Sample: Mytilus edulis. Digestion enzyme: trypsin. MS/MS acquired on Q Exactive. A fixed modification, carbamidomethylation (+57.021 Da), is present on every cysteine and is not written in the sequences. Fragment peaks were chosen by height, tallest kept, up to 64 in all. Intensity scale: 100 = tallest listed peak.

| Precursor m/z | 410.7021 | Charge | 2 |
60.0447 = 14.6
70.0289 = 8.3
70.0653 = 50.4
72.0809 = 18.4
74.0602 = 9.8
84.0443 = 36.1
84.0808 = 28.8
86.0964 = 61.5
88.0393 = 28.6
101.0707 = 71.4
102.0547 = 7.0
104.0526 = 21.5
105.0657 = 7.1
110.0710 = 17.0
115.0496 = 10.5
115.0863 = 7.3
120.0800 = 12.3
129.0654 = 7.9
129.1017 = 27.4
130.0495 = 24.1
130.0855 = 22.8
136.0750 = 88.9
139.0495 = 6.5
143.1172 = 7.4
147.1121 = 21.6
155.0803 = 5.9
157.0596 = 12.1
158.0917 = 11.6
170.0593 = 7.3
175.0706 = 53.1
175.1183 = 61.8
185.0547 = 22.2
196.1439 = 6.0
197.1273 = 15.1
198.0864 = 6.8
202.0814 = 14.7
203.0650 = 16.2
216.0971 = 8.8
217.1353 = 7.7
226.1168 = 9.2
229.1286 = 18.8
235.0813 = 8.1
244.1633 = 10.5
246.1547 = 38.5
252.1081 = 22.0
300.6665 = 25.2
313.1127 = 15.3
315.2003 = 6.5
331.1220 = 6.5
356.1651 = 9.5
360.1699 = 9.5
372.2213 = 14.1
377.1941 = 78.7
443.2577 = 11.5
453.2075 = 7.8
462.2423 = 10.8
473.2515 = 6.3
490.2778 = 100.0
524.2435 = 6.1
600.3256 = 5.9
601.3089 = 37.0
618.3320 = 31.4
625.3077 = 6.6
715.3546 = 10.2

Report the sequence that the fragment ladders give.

At charge 2+, a precursor m/z of 410.7021 gives a neutral mass of 819.390 Da.

y ions read from the C-terminal end; the starting point is water plus a proton (19.018):
y1 175.1183: +156.1005 = R
y2 246.1547: +71.0364 = A
y3 377.1941: +131.0394 = M
y4 490.2778: +113.0837 = L/I
y5 618.3320: +128.0542 = Q
Difference between MH+ and the last y ion: 202.06 = tentatively A + M, or D + S, order unknown

The b series is read from the N-terminus and starts from a proton (1.007):
b2 203.0650: +202.0577 = tentatively A + M, or D + S, order unknown
b3 331.1220: +128.0570 = Q

Combined: {202.0577}QLMAR. These steps give only the mass of each gap. I and L are not distinguished.

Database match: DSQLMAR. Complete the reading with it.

202.0577 Da is DS, whose residues add up to 202.059.
The whole peptide comes to 819.391 Da, against 819.390 measured.

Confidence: 99%
Ion assignments: immonium S 60.0447, immonium Q-17 84.0443, immonium L/I 86.0964, a1 88.0393, immonium Q 101.0707, immonium M 104.0526, y1-17 158.0917, a2 175.0706, y1 175.1183, b2-18 185.0547, int(SQ-18) 198.0864, b2 203.0650, int(SQ) 216.0971, y2-17 229.1286, y2 246.1547, b3-18 313.1127, b3 331.1220, y3-17 360.1699, y3 377.1941, y4-17 473.2515, y4 490.2778, y5-17 601.3089, y5 618.3320